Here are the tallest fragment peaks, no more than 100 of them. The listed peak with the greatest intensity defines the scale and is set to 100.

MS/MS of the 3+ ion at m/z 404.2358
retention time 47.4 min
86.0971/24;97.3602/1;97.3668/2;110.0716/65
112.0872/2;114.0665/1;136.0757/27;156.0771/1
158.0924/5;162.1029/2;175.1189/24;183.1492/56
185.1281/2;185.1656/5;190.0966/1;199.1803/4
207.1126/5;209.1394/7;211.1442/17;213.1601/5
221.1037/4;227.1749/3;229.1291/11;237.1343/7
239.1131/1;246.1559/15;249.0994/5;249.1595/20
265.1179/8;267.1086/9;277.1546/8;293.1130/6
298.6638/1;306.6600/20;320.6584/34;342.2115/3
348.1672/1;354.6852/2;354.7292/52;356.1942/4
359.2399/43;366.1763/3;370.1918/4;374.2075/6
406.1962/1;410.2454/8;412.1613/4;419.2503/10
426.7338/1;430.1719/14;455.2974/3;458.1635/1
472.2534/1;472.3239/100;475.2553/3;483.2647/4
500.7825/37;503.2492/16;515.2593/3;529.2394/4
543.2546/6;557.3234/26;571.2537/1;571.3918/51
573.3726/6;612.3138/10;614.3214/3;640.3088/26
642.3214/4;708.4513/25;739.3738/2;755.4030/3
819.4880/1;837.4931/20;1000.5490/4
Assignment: PLYEHVLIAR
Posterior probability: 0.99
Formula: C57H91N15O14 | Share of listed intensity explained: 93% | Cleavages seen: 9 of 9 | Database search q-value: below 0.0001 | Source protein: Small ribosomal subunit protein bS6 (rpsF, A1B0F8) | Species: Paracoccus denitrificans | Residues whose order the peaks leave open: none
Peak annotations:
- 175.1189: y1
- 246.1559: y2
- 359.2399: y3
- 472.3239: y4
- 571.3918: y5
- 708.4513: y6
- 354.7292: y6 2+
- 837.4931: y7
- 419.2503: y7 2+
- 1000.5490: y8
- 500.7825: y8 2+
- 557.3234: y9 2+
- 211.1442: b2
- 374.2075: b3
- 503.2492: b4
- 640.3088: b5
- 320.6584: b5 2+
- 739.3738: b6
- 370.1918: b6 2+
- 426.7338: b7 2+
- 158.0924: y1-NH3
- 229.1291: y2-NH3
- 342.2115: y3-NH3
- 455.2974: y4-NH3
- 819.4880: y7-H2O
- 410.2454: y7-H2O 2+
- 356.1942: b3-H2O
- 183.1492: a2
- 475.2553: a4
- 612.3138: a5
- 185.1281: int IA
- 185.1656: int VL-CO
- 199.1803: int LI-CO
- 209.1394: int HV-CO
- 213.1601: int VL
- 227.1749: int LI
- 237.1343: int HV
- 239.1131: int EH-CO
- 249.0994: int EH-H2O
- 249.1595: int LY-CO
- 265.1179: int YE-CO
- 267.1086: int EH
- 277.1546: int LY
- 293.1130: int YE
- 348.1672: int EHV-H2O
- 366.1763: int EHV
- 406.1962: int LYE
- 412.1613: int YEH-H2O
- 430.1719: int YEH
- 529.2394: int YEHV
- 543.2546: int LYEH
- 86.0971: Imm-L/I
- 110.0716: Imm-H
- 112.0872: Imm-R-NH3
- 136.0757: Imm-Y

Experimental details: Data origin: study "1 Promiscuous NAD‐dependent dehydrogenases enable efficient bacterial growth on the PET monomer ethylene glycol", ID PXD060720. The sample material stems from Paracoccus denitrificans SD1. Recorded for this sample: material: cells. Enzymatic digestion was performed using trypsin. These are HCD spectra acquired on Orbitrap Exploris 480.